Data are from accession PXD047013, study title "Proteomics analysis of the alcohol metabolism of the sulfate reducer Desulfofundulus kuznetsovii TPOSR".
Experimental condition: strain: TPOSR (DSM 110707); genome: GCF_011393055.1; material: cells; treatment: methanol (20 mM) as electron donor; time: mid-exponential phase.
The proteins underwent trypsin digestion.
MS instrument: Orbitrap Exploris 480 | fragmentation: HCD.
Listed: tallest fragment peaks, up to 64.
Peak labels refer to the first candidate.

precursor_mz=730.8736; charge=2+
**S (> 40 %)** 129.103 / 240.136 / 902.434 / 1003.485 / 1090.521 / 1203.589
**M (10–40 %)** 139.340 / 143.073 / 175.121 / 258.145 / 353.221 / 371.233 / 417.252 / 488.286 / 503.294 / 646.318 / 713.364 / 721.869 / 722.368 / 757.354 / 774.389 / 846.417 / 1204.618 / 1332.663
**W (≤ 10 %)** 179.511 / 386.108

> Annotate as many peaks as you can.
175.121 y1 | 240.136 b2-H2O | 258.145 b2 | 353.221 b3-H2O | 371.233 b3 | 417.252 y3 | 646.318 y5 | 721.869 precursor-H2O++ | 722.368 precursor-NH3++ | 757.354 y6-NH3 | 774.389 y6 | 902.434 y8 | 1003.485 y9 | 1090.521 y10 | 1203.589 y11 | 1332.663 y12

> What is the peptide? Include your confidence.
{"KEISTGAQNDLER": "high"}

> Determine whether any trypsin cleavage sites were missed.
1; cleavage was missed after K1.